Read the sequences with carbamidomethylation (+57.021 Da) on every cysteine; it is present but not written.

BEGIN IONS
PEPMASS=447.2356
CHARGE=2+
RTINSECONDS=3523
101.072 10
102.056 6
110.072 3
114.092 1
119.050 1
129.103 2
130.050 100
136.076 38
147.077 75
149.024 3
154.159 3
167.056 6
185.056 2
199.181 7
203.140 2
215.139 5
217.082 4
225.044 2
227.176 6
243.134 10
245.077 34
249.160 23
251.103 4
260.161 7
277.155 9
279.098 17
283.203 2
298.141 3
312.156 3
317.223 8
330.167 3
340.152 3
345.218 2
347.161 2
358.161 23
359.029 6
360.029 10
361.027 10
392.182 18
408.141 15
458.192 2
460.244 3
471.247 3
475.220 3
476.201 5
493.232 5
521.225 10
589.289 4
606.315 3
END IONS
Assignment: LYDELLQ (probable, 95%)
PTMs: none
Elemental formula: C41H64N8O14
Calculated monoisotopic mass: 892.4542 Da
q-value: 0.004
Specificity: one end was not made by the enzyme
What each peak is: 101.07 is imm(Q), 102.06 is imm(E), 130.05 is y1-NH3, 136.08 is imm(Y), 147.08 is y1, 199.18 is internal LL-CO, 217.08 is internal DE-CO, 227.18 is internal LL, 243.13 is y2-NH3, 245.08 is internal DE, 249.16 is a2, 251.10 is internal YD-CO, 260.16 is y2, 277.16 is b2, 279.10 is internal YD, 340.15 is internal DEL-H2O, 358.16 is internal DEL, 392.18 is b3, 408.14 is internal YDE, 471.25 is internal DELL, 493.23 is a4, 521.23 is b4

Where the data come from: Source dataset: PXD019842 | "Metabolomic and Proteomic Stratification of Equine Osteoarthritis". Species of origin: Equus caballus. Sample conditions: material: synovial fluid; extract: ProteoMiner depleted. Enzymatic digestion was performed using trypsin. Data were collected on Q Exactive.